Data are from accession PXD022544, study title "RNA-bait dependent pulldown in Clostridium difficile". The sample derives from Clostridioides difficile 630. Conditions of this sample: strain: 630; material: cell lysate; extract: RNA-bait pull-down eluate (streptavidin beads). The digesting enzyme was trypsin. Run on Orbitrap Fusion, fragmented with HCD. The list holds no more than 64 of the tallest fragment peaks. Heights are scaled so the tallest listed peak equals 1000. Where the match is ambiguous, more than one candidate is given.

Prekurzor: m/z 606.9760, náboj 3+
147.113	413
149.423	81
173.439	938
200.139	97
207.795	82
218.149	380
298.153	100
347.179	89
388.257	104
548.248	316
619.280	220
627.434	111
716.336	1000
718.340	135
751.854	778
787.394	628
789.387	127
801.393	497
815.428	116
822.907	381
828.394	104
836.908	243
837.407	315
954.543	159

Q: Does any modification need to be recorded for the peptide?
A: No, there is none to report.

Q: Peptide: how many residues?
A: 17 residues long.

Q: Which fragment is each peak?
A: y1 147.113; y2 218.149; y4 388.257; b4 548.248; b5 619.280; b7 789.387; b13 2+ 716.336; b14 2+ 751.854; b15 2+ 801.393; b16 2+ 836.908; y2-H2O 200.139; y16-H2O 2+ 822.907; b16-NH3 2+ 828.394; b16 2+ 13C 837.407

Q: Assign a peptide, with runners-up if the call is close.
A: RFEDAVAAGNREDAVAK
Probability: 99%

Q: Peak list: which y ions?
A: y1, y2 and y4.

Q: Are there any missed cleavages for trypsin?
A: Yes; the enzyme missed 2, after R1 and R11.

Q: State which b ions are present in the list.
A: b4, b5, b7, b13, b14, b15 and b16.